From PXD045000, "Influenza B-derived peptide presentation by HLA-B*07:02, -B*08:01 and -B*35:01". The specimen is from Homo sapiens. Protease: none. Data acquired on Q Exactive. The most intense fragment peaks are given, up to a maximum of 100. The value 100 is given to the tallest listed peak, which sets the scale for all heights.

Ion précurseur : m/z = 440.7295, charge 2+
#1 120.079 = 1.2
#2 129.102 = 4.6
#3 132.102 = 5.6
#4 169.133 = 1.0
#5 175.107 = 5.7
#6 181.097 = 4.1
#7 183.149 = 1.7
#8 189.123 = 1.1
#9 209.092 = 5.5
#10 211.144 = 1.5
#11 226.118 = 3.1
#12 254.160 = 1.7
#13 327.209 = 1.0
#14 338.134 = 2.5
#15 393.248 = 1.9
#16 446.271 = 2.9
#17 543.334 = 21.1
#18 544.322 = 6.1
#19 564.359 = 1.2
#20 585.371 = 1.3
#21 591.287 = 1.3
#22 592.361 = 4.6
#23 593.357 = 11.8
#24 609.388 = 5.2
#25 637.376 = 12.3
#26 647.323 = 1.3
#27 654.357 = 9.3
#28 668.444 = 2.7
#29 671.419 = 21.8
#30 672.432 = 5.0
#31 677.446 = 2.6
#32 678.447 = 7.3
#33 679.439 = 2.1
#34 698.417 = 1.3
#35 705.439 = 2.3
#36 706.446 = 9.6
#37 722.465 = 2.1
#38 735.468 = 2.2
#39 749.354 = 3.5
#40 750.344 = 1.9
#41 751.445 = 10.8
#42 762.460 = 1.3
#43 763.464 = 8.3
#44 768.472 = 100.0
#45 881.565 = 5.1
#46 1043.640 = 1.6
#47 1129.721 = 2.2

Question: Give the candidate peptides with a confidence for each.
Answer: {"[-17.0265]-QPEPRTGL": "99%"}

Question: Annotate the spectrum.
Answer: 132.10: y1 +L, 189.12: y2 +G, 446.27: y4 +RT, 209.09: b2 +[-17.0265]-QP, 338.13: b3 +E, 591.29: b5 +PR, 749.35: b7 +TG, 654.36: y6-18, 181.10: a2

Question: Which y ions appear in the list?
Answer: y1, y2 and y4.

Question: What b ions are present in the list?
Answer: b2, b3, b5 and b7.

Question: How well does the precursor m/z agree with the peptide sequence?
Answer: The deviation from the calculated m/z of 440.7298 is -0.7 ppm.